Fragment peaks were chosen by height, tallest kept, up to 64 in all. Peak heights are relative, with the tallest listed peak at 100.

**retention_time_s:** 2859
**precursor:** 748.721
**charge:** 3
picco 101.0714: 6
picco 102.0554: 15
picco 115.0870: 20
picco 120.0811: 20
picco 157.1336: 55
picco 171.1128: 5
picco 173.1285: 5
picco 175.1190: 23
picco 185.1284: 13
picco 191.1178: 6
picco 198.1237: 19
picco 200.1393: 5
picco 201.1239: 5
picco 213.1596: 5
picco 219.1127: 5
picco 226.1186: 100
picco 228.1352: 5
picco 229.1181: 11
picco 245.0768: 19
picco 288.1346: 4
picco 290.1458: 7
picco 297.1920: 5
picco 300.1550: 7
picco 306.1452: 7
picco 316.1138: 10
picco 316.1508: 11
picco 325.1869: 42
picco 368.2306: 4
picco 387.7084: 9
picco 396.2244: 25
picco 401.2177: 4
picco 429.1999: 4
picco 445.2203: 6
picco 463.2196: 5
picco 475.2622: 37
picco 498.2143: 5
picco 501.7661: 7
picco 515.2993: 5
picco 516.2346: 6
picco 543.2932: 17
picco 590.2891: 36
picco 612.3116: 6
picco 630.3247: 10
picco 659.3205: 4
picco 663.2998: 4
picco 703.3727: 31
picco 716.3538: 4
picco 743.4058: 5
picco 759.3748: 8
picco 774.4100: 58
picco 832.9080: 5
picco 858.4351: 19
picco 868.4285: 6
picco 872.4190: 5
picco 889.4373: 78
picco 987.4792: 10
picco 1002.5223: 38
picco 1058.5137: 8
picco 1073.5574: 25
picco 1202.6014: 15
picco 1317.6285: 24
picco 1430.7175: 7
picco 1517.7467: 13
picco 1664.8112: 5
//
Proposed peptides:
- AIPQVAFSLDEALDALDK[Carbamidomethyl]DR [75%]
- AIPQVAFSLDEALDALDKD[Carbamidomethyl]R [5%]
- AIPQVAFSLDEALDALD[Carbamidomethyl]KDR [5%]
The fragments leave the site open.
Neutral mass: 2243.141 Da
Annotation, taking the likeliest candidate:
imm. Q: 101.0714
imm. E: 102.0554
imm. F: 120.0811
a2: 157.1336
VA internal: 171.1128
SL-CO internal: 173.1285
y1: 175.1190
b2: 185.1284
AF-CO internal: 191.1178
PQ-CO internal: 198.1237
QV-CO internal: 200.1393
SL internal: 201.1239
AF internal: 219.1127
PQ internal: 226.1186
QV internal: 228.1352
LD internal: 229.1181
DE internal: 245.0768
AFS-H2O internal: 288.1346
y2: 290.1458
ALD internal: 300.1550
AFS internal: 306.1452
DEA internal: 316.1138
SLD internal: 316.1508
PQV internal: 325.1869
y6²⁺: 387.7084
PQVA internal: 396.2244
LDEA internal: 429.1999
y7²⁺: 445.2203
FSLD internal: 463.2196
y3: 475.2622
y8²⁺: 501.7661
PQVAF internal: 543.2932
y4: 590.2891
PQVAFS internal: 630.3247
y11²⁺: 659.3205
y5: 703.3727
y13²⁺: 759.3748
y6: 774.4100
y14²⁺: 832.9080
y15²⁺: 868.4285
y7-NH3: 872.4190
y7: 889.4373
y8: 1002.5223
y9: 1073.5574
y10: 1202.6014
y11: 1317.6285
y12: 1430.7175
y13: 1517.7467
y14: 1664.8112

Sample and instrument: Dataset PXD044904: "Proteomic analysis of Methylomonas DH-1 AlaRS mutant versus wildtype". The biological material was derived from Methylomonas sp. Recorded for this sample: strain: DH-1; material: cells; medium: nitrate mineral salts medium with 20% methane. The digest was prepared with trypsin. For these measurements the instrument was Q Exactive Plus and fragmentation was done by HCD.